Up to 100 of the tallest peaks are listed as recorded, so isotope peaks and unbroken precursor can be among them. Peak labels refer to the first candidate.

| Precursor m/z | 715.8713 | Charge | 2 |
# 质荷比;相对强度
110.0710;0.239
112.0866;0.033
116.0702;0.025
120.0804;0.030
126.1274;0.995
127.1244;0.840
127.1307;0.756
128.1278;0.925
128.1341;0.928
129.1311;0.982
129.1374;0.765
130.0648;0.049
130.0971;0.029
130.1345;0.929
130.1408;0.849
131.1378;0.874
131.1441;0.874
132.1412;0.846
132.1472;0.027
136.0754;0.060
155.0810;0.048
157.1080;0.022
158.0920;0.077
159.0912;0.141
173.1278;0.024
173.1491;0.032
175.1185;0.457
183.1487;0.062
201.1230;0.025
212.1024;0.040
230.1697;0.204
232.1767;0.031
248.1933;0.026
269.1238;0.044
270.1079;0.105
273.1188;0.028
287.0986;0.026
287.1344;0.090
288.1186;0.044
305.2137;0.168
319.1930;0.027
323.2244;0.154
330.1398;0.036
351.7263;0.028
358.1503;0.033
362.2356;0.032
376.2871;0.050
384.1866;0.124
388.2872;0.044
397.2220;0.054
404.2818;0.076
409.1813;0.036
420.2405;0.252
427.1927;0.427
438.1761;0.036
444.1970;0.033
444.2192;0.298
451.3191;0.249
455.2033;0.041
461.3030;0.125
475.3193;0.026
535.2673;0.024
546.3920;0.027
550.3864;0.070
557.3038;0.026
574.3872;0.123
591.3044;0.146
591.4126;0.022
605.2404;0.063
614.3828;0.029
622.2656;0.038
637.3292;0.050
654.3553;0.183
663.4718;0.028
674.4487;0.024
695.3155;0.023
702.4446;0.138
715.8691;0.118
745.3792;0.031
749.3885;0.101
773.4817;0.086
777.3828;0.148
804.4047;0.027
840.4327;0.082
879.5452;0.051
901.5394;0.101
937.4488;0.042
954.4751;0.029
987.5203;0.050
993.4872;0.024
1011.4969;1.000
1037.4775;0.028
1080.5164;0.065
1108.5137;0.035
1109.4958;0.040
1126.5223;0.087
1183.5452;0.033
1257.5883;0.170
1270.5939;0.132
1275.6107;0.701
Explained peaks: 175.1185 [y1], 444.2192 [y4], 557.3038 [y5], 654.3553 [y6], 840.4327 [y7], 954.4751 [y8], 1011.4969 [y9], 420.2405 [b1], 591.3044 [b3], 777.3828 [b4], 987.5203 [b6], 157.1080 [y1-H2O], 158.0920 [y1-NH3], 273.1188 [y2-NH3], 330.1398 [y3-NH3], 427.1927 [y4-NH3], 637.3292 [y6-NH3], 937.4488 [y8-NH3], 993.4872 [y9-H2O], 749.3885 [a4], 715.8691 [precursor²⁺], 155.0810 [int(PG)], 270.1079 [int(PGD)], 358.1503 [int(GNW)], 397.2220 [int(WPI)], 455.2033 [int(GNWP)], 112.0866 [Imm-R-NH3], 159.0912 [Imm-W], 305.2137 [intact tag], 126.1274 [reporter], 127.1244 [reporter], 127.1307 [reporter], 128.1278 [reporter], 128.1341 [reporter], 129.1311 [reporter], 129.1374 [reporter], 130.1345 [reporter], 130.1408 [reporter], 131.1378 [reporter], 131.1441 [reporter], 132.1412 [reporter], 132.1472 [reporter]
Interpretation: (tmtpro)-N(deam)GNWPIPGDR (prob. 0.99)
Mods: a TMTpro tag on the N-terminus and deamidation on N1 | Matched intensity: 77% | Bonds covered: 7 of 9 | Species: Mus musculus | Measured neutral mass: 1429.728 Da | Order not shown by the fragments: P7-D9

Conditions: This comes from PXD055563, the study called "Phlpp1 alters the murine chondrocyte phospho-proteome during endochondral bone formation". This sample is of Mus musculus origin. Conditions of this sample: material: chondrocytes; extract: total protein (unenriched); fraction: 10. enzyme=trypsin. MS/MS acquired on Orbitrap Fusion Lumos.